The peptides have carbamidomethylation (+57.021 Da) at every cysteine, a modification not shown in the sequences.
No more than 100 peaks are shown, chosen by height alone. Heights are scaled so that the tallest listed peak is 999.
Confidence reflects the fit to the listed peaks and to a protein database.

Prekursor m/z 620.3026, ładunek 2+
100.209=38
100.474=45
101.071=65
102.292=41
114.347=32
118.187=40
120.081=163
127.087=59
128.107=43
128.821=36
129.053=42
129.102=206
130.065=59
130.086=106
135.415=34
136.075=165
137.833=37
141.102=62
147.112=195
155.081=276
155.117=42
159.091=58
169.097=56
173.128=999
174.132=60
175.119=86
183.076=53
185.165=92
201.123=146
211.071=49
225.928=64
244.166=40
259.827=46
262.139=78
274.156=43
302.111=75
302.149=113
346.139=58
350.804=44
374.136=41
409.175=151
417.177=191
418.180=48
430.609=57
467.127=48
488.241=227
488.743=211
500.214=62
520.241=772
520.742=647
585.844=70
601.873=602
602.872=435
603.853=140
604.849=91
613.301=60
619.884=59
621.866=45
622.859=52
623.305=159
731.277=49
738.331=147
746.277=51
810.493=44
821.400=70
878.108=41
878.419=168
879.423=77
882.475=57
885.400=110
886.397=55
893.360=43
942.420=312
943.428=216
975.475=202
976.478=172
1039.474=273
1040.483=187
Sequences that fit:
  TVPGFDTIM(ox)DK - 0.99
Mods: oxidation on M9 | Chemical formula: C54H86N12O19S | Precursor error: +4.3 ppm | Share of listed intensity explained: 65% | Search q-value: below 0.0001 | Residues whose order the peaks leave open: T1-V2, T7-I8
Ions assigned:
120.081	imm F
127.087	internal PG-CO
129.102	y1-H2O
130.086	y1-NH3
147.112	y1
155.081	internal PG
173.128	a2
174.132	a2 isotope
201.123	b2
262.139	y2
302.149	internal PGF
409.175	y3
417.177	internal PGFD
418.180	internal PGFD isotope
488.241	y9-CH4SO^2+
488.743	y9-CH4SO^2+ isotope
520.241	y9^2+
520.742	y9^2+ isotope
623.305	y5
738.331	y6
821.400	y7-CH4SO
878.419	y8-CH4SO
879.423	y8-CH4SO isotope
885.400	y7
886.397	y7 isotope
942.420	y8
943.428	y8 isotope
975.475	y9-CH4SO
976.478	y9-CH4SO isotope
1039.474	y9
1040.483	y9 isotope

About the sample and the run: The study asks how loss of mitochondrial tRNA and ribosomal protein genes has reshaped the mitochondrial translation machinery, by comparing proteomes of purified mitochondria, purified chloroplasts and total leaf tissue across flowering plants with different mitochondrial gene content. Two biological replicates were taken per species and sample type. This subset holds the Arabidopsis thaliana purified chloroplast replicates. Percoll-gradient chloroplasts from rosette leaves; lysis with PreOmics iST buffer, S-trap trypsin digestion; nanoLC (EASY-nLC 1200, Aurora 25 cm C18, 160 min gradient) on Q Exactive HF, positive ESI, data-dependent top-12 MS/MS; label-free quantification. Sample details: organism: Arabidopsis thaliana; strain: Col-0; material: purified chloroplasts from rosette leaves; time: about 9 weeks after sowing; medium: potting mix, short day (10 h light); extract: PreOmics iST lysis, S-trap tryptic digest. Peptides were produced with trypsin as the protease. The instrument was Q Exactive HF, and the fragmentation method was HCD.